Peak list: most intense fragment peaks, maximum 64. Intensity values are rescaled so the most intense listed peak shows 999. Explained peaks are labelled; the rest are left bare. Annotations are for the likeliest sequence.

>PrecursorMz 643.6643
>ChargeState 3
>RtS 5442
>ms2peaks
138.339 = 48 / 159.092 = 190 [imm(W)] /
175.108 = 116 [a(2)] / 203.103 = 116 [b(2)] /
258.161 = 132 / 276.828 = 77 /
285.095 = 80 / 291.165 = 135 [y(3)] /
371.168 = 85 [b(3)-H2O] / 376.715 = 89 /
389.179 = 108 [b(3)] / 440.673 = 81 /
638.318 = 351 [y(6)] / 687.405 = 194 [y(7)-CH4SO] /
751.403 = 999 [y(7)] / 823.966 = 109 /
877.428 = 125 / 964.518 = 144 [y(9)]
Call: TTWVYSINNVLM[+15.9949]SLSGK (90%)
PTMs: oxidation on M12
Chemical formula: C86H137N21O27S
Bonds covered: 6 of 16
From protein: Mitogen-activated protein kinase kinase kinase kinase 1 (MAP4K1, Q92918)
Location: 542-558
Taxon: Homo sapiens
Measured neutral mass: 1927.971 Da

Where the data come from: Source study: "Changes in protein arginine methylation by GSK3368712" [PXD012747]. Sample source (organism): Homo sapiens. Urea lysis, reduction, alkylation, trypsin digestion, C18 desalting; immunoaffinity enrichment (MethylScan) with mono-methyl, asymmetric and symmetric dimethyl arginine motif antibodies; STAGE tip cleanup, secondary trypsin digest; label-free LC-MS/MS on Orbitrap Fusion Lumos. The digestion used trypsin. Fragmented by HCD.